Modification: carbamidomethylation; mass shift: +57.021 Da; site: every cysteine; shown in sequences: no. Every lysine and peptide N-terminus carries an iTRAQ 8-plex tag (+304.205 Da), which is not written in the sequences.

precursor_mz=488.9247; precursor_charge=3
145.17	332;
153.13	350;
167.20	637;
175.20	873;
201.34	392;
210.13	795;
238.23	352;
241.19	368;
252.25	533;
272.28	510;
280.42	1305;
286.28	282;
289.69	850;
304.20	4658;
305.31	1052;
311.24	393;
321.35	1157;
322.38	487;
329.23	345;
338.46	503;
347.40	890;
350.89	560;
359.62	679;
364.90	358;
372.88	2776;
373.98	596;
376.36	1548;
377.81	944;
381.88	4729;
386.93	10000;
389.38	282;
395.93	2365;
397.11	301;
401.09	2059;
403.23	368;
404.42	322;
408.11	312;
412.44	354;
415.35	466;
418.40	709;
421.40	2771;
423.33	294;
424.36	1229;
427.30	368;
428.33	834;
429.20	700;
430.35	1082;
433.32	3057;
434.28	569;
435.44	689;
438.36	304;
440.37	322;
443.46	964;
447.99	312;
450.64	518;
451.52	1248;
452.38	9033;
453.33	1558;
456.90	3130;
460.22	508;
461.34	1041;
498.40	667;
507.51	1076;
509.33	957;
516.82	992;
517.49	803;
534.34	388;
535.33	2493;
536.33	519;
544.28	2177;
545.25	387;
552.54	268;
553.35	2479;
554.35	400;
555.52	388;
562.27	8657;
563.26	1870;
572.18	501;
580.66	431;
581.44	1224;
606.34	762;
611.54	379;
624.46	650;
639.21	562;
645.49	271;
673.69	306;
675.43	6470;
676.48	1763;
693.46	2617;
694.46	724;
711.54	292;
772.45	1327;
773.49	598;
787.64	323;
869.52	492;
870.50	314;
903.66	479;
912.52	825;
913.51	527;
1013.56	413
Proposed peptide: FTAS[-18.0106]PLEEER
Conf.: moderate, 75%
Runners-up: FT[-18.0106]ASPLEEER (very low, 15%)
The doubt is over which residue is modified.
Source protein: Biliverdin reductase A (Blvra, P46844) | Location: 151-160
Peak identities (top candidate):
175.20 → y1
304.20 → y2
347.40 → b4^2
377.81 → y6-H2O^2
386.93 → y6^2
395.93 → b5^2
421.40 → y7^2
424.36 → a1
433.32 → y3
434.28 → y3 13C
443.46 → b6-H2O^2
452.38 → b1 or b6^2
456.90 → y8^2
507.51 → y9^2
516.82 → b7^2
535.33 → b2-H2O
536.33 → b2-H2O 13C
544.28 → y4-H2O
553.35 → b2
554.35 → b2 13C
562.27 → y4
563.26 → y4 13C
581.44 → b8^2
624.46 → b3
675.43 → y5
676.48 → y5 13C
693.46 → b4
694.46 → b4 13C
772.45 → y6
773.49 → y6 13C
903.66 → b6
912.52 → y8
913.51 → y8 13C
1013.56 → y9

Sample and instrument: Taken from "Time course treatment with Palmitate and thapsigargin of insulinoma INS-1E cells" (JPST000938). The sample was taken from Rattus rattus. The sample: material: INS-1E insulinoma cells; strain: INS-1E. Protease: trypsin. MS instrument: LTQ Orbitrap Velos | fragmentation: CID. Fragments were measured at unit resolution, so match them within 0.5 m/z.